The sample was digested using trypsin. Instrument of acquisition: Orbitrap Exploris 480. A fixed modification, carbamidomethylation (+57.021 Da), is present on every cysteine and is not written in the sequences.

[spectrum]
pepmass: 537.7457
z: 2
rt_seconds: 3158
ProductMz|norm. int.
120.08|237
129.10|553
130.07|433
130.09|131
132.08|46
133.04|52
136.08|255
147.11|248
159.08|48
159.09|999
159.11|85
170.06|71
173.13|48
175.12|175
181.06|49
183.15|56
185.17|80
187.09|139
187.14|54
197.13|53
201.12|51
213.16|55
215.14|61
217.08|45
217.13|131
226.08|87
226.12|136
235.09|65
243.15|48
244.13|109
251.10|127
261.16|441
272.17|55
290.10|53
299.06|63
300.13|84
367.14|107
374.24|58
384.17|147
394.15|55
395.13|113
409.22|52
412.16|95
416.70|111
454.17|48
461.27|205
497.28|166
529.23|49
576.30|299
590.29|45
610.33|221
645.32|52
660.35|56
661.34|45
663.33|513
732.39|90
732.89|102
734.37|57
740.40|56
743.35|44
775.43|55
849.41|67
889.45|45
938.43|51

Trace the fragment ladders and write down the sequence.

The neutral mass is 1073.477 Da for the 2+ precursor at m/z 537.7457.

Starting from water plus a proton (19.018), the y series reads from the C-terminus:
y1 147.11: +128.09 = K
y2 261.16: +114.05 = N
y3 374.24: +113.08 = L/I
y4 461.27: +87.03 = S
y5 576.30: +115.03 = D
y6 663.33: +87.03 = S
y7 849.41: +186.08 = W
What is left from the last y ion to MH+: 225.07 = an unresolved gap

b ladder from the N-terminus, baseline proton = 1.007:
b(n) 226.08: +225.07 = an unresolved gap
b(n) 412.16: +186.08 = W

So far the sequence reads <225.07>WSDSLNK, with masses in place of the unread parts. L = Leu or Ile.

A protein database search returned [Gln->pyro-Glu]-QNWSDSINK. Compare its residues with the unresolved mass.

225.07 Da is [Gln->pyro-Glu]-QN, whose residues add up to 225.075.
The whole peptide comes to 1073.478 Da, against 1073.477 measured.

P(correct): 99%
Fragment annotation:
- y1-H2O, 129.10
- y1-NH3, 130.09
- y1, 147.11
- Imm-W, 159.09
- int SI-CO, 173.13
- int SI, 201.12
- b2, 226.08
- y2-H2O, 243.15
- y2-NH3, 244.13
- y2, 261.16
- int SDS, 290.10
- y3, 374.24
- a3, 384.17
- b3-H2O, 394.15
- b3-NH3, 395.13
- b3, 412.16
- y7-NH3(2+), 416.70
- y4, 461.27
- precursor-NH3(2+), 529.23
- y5, 576.30
- y6-H2O, 645.32
- y6, 663.33
- y7, 849.41